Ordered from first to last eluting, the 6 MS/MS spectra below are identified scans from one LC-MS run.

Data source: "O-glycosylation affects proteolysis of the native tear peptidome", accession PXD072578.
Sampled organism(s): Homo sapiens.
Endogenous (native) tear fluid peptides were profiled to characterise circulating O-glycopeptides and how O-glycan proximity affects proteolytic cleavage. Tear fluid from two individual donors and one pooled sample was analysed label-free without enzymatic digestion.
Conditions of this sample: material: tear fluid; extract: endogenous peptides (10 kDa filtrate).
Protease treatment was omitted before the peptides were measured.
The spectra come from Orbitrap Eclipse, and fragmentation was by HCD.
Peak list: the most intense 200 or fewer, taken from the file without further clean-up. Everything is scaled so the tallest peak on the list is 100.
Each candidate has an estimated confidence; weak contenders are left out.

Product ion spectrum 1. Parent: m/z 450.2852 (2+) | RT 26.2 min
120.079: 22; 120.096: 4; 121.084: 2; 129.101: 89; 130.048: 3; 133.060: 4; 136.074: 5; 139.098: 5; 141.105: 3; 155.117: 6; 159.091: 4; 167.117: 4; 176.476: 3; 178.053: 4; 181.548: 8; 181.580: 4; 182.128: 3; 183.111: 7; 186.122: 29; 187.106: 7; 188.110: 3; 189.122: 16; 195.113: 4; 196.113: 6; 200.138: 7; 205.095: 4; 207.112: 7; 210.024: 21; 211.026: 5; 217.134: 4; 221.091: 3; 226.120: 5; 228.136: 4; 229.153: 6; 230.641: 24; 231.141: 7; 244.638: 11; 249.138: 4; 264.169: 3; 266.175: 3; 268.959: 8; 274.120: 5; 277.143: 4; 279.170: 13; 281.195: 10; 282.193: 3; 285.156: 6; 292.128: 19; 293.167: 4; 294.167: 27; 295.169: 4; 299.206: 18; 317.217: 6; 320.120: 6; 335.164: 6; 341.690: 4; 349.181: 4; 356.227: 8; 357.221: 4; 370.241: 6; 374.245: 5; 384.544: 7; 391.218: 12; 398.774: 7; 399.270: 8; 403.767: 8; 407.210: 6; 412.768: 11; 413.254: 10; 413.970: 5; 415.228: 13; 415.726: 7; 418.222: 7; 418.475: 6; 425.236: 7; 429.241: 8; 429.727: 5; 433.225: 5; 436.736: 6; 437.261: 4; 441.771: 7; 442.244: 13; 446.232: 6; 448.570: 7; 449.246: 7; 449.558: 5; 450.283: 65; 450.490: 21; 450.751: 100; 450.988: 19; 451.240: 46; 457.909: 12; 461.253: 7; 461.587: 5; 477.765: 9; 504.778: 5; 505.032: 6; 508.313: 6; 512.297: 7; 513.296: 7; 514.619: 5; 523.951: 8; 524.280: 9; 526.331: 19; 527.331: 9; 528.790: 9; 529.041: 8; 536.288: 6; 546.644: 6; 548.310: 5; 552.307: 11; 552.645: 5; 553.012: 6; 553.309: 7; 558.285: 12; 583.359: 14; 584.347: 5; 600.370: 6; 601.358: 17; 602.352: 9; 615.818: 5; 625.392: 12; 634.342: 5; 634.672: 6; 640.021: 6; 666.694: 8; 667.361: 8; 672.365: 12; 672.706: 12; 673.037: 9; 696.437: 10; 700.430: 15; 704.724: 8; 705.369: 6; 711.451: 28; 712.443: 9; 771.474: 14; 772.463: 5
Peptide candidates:
1) KAVGGLGKLG | near certain
Assignments: 189.122 y2, 317.217 y3, 374.245 y4, 601.358 y7, 700.430 y8, 771.474 y9, 200.138 b2, 299.206 b3, 356.227 b4, 413.254 b5, 526.331 b6, 583.359 b7, 711.451 b8, 412.768 b9(2+), 584.347 y7-17, 182.128 b2-18, 183.111 b2-17, 281.195 b3-18, 508.313 b6-18, 403.767 b9-18(2+), 441.771 prec-17(2+), 450.283 prec(2+), 285.156 internal-AVGG, 527.331 b6+i

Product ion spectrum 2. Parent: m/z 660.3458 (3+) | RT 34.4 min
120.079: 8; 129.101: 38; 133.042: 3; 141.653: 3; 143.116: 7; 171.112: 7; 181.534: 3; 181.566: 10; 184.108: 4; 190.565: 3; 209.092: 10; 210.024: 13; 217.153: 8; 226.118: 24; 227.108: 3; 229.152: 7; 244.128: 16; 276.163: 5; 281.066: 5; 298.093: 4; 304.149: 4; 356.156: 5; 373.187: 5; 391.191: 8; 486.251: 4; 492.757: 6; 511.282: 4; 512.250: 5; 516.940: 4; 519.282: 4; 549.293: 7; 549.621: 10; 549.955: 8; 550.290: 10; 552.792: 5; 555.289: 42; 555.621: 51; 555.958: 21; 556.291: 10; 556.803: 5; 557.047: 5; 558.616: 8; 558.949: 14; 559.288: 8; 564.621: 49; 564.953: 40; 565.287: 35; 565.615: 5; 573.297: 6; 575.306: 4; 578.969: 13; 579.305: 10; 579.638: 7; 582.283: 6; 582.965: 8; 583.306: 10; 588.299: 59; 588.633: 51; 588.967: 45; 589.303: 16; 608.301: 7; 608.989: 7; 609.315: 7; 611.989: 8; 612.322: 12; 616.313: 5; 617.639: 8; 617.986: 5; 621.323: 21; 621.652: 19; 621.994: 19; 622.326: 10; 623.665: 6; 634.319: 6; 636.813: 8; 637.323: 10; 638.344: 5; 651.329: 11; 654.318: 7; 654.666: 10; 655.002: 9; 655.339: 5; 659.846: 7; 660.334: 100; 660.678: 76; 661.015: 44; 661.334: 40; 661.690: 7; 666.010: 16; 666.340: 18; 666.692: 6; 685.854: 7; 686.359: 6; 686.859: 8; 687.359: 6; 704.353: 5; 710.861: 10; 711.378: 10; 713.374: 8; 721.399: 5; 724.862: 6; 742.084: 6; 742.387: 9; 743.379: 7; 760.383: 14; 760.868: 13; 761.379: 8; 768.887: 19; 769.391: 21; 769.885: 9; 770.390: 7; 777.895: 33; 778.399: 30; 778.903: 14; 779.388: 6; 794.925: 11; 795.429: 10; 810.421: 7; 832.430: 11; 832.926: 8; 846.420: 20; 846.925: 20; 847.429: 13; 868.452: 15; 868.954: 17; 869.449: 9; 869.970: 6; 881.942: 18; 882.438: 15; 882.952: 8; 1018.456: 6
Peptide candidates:
1) DKFKDC(cam)HLARVPSHAVV | very likely
Assignments: 217.153 y2, 794.925 y14(2+), 868.452 y15(2+), 579.305 y15(3+), 244.128 b2, 391.191 b3, 519.282 b4, 634.319 b5, 685.854 b11(2+), 777.895 b13(2+), 846.420 b14(2+), 881.942 b15(2+), 226.118 b2-18, 373.187 b3-18, 616.313 b5-18, 768.887 b13-18(2+), 769.391 b13-17(2+), 654.666 prec-17(3+), 120.079 immonium F, 133.042 immonium C(cam), 579.638 y15(3+)+i, 655.002 prec-17(3+)+i, 655.339 prec-17(3+)+2i, 686.359 b11(2+)+i, 686.859 b11(2+)+2i, 687.359 b11(2+)+3i, 778.399 b13(2+)+i, 778.903 b13(2+)+2i, 795.429 y14(2+)+i, 846.925 b14(2+)+i, 847.429 b14(2+)+2i, 868.954 y15(2+)+i, 869.449 y15(2+)+2i, 882.438 b15(2+)+i

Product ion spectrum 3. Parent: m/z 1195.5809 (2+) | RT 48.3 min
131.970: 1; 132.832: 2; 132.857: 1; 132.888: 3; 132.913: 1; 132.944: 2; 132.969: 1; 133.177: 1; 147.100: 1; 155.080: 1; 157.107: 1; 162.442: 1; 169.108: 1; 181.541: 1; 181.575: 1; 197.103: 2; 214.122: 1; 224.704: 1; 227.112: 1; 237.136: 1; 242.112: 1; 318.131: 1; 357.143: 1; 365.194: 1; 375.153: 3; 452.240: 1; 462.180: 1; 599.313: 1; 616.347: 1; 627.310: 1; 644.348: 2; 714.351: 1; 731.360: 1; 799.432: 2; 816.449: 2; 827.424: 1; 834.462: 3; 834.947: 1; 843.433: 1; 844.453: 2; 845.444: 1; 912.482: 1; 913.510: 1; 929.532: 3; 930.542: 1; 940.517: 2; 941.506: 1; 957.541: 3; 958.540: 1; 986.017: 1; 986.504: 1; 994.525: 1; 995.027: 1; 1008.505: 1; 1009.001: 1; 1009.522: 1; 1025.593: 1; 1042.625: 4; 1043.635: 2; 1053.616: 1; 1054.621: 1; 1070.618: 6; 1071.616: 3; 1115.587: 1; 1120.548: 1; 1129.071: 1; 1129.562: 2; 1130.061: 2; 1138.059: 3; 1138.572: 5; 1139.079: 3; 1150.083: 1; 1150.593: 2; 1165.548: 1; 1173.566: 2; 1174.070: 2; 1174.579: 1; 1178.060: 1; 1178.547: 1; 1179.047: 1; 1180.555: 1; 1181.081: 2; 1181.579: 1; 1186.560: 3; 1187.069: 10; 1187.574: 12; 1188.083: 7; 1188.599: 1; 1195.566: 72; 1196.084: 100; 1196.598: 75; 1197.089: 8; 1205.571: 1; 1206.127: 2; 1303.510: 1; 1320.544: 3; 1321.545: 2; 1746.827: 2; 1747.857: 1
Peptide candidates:
1) RGLSTESILIPRQSETC(cam)SPGSD | very likely
Assignments: 375.153 y4, 462.180 y5, 1320.544 y12, 1746.827 y16, 644.348 b6, 731.360 b7, 844.453 b8, 957.541 b9, 1070.618 b10, 834.462 b15(2+), 1008.505 b18(2+), 1129.071 b21(2+), 357.143 y4-18, 1303.510 y12-17, 197.103 b2-17, 627.310 b6-17, 714.351 b7-17, 827.424 b8-17, 940.517 b9-17, 1120.548 b21-17(2+), 1042.625 a10, 1186.560 prec-18(2+), 1187.069 prec-17(2+), 155.080 internal-PG, 242.112 internal-SPG, 318.131 internal-STE, 958.540 b9+i, 1009.001 b18(2+)+i, 1043.635 a10+i, 1071.616 b10+i, 1129.562 b21(2+)+i, 1130.061 b21(2+)+2i, 1187.574 prec-17(2+)+i, 1188.083 prec-17(2+)+2i, 1321.545 y12+i

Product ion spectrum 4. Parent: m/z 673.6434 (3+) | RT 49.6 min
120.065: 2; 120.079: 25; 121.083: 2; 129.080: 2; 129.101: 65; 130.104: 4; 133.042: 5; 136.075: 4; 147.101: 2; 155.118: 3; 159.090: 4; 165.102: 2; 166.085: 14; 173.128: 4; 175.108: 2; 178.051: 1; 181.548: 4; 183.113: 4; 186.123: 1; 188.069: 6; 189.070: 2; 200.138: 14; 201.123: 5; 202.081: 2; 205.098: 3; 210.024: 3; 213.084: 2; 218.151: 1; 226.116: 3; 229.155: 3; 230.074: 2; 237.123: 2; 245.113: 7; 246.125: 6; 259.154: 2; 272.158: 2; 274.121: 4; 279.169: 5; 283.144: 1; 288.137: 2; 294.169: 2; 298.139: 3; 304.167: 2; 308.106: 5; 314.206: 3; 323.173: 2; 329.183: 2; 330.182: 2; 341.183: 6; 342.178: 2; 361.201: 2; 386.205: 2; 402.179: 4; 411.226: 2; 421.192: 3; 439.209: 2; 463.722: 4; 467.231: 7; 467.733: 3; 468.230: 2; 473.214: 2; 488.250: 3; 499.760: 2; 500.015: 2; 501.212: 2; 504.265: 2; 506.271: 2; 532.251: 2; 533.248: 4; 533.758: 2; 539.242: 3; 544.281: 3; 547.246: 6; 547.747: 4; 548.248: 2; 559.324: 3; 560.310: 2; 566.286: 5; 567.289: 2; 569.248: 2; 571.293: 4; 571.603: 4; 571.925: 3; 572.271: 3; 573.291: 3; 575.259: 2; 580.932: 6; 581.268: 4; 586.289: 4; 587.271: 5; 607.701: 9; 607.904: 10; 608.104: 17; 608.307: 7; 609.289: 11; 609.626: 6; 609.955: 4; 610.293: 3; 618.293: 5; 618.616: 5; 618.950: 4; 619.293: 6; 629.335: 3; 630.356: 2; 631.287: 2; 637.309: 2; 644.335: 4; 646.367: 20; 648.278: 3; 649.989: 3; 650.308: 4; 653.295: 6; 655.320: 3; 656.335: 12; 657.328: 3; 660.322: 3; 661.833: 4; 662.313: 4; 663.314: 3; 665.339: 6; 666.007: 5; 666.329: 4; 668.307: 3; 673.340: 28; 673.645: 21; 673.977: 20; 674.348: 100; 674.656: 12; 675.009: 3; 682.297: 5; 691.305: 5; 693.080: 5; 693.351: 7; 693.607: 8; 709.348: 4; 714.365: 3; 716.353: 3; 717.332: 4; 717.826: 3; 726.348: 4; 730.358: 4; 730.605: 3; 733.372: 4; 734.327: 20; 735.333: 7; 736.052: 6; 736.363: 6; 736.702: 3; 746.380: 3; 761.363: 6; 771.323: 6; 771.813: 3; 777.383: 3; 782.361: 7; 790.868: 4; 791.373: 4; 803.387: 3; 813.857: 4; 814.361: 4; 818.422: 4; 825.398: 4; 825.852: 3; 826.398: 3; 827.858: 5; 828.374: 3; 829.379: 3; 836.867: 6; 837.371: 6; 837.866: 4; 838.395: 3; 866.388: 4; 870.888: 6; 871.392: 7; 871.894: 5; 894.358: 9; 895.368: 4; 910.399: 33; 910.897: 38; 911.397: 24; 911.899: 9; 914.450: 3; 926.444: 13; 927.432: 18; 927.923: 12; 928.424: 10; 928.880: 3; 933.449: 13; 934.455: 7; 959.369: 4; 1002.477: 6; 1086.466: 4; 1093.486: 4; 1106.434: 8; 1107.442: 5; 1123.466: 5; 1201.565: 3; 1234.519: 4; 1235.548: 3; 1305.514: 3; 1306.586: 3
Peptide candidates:
1) AKFGRNGSDC(cam)PDKFC(cam)LF | near certain
Assignments: 166.085 y1, 279.169 y2, 439.209 y3, 714.365 y5, 926.444 y7, 463.722 y7(2+), 1086.466 y8, 836.867 y14(2+), 910.399 y15(2+), 200.138 b2, 818.422 b8, 933.449 b9, 467.231 b9(2+), 1093.486 b10, 547.246 b10(2+), 653.295 b12(2+), 717.332 b13(2+), 790.868 b14(2+), 870.888 b15(2+), 927.432 b16(2+), 421.192 y3-18, 827.858 y14-18(2+), 183.113 b2-17, 330.182 b3-17, 165.102 b3-18(2+), 272.158 b5-17(2+), 329.183 b6-17(2+), 782.361 b14-17(2+), 673.645 prec(3+), 341.183 internal-PDK, 361.201 internal-FGR, 488.250 internal-PDKF, 501.212 internal-C(cam)PDK, 648.278 internal-PDKFC(cam), 761.363 internal-PDKFC(cam)L, 120.079 immonium F, 133.042 immonium C(cam), 121.083 immonium F+i, 467.733 b9(2+)+i, 468.230 b9(2+)+2i, 547.747 b10(2+)+i, 548.248 b10(2+)+2i, 673.977 prec(3+)+i, 791.373 b14(2+)+i, 837.371 y14(2+)+i, 837.866 y14(2+)+2i, 871.392 b15(2+)+i, 871.894 b15(2+)+2i, 910.897 y15(2+)+i, 911.397 y15(2+)+2i, 911.899 y15(2+)+3i, 934.455 b9+i

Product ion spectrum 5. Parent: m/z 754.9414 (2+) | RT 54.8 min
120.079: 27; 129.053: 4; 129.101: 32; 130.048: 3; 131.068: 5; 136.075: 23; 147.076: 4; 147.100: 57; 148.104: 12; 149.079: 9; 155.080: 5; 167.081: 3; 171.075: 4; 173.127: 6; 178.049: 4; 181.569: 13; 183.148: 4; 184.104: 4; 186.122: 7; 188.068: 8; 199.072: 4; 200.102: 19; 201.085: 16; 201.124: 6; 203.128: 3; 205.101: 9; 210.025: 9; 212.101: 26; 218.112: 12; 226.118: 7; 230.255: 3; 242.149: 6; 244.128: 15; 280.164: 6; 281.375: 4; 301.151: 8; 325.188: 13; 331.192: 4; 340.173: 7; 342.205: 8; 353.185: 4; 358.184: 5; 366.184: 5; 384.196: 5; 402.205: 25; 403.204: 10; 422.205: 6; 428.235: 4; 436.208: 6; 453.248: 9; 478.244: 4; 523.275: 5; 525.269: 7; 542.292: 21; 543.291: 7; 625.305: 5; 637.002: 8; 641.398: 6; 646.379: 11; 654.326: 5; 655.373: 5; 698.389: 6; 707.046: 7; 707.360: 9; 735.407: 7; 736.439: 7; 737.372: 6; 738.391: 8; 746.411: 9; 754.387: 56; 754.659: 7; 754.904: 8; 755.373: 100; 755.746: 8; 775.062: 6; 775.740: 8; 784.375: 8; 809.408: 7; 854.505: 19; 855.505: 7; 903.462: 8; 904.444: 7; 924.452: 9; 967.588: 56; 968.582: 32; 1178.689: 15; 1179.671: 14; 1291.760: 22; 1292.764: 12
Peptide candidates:
1) KVTIAQGGVLPNIQA | very likely
Assignments: 218.112 y2, 331.192 y3, 542.292 y5, 655.373 y6, 641.398 b6, 854.505 b9, 967.588 b10, 1178.689 b12, 1291.760 b13, 646.379 b13(2+), 200.102 y2-18, 201.085 y2-17, 525.269 y5-17, 325.188 internal-LPN, 543.291 y5+i, 855.505 b9+i, 1292.764 b13+i

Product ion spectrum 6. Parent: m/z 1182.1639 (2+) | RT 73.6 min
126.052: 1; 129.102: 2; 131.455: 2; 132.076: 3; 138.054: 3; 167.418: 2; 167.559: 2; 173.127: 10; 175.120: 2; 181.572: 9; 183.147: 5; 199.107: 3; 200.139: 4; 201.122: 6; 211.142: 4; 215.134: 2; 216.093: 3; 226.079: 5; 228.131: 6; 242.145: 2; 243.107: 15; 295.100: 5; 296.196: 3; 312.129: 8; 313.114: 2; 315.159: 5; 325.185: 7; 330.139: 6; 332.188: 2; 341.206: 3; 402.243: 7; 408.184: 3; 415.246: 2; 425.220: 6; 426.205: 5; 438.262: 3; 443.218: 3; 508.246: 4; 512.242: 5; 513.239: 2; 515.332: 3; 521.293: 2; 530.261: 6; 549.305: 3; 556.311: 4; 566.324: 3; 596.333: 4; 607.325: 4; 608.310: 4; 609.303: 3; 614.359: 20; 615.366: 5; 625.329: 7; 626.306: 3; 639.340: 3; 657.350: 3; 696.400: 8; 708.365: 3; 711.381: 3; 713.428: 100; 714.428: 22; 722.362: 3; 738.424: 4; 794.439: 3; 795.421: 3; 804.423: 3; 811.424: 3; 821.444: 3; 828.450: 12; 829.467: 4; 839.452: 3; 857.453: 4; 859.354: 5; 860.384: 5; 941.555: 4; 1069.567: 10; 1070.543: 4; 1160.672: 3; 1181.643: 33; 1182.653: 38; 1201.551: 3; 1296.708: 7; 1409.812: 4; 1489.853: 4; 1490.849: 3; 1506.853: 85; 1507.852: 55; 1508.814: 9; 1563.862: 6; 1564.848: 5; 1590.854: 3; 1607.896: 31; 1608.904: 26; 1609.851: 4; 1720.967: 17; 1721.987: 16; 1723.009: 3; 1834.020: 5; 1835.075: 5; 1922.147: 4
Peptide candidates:
1) TVNQSLLTPLNLQIDPTIQRV | near certain
Assignments: 402.243 y3, 515.332 y4, 713.428 y6, 828.450 y7, 941.555 y8, 1296.708 y11, 1409.812 y12, 1506.853 y13, 1607.896 y14, 1720.967 y15, 201.122 b2, 315.159 b3, 443.218 b4, 530.261 b5, 857.453 b8, 696.400 y6-17, 811.424 y7-17, 1489.853 y13-17, 1590.854 y14-17, 425.220 b4-18, 426.205 b4-17, 512.242 b5-18, 513.239 b5-17, 625.329 b6-18, 626.306 b6-17, 738.424 b7-18, 839.452 b8-18, 173.127 a2, 829.467 a8, 183.147 internal-PL-28, 199.107 internal-TP, 200.139 internal-LN-28, 211.142 internal-PL, 228.131 internal-LN, 243.107 internal-NQ, 312.129 internal-NQS-18, 325.185 internal-PLN, 330.139 internal-NQS, 566.324 internal-PLNLQ, 714.428 y6+i, 1490.849 y13-17+i, 1507.852 y13+i, 1608.904 y14+i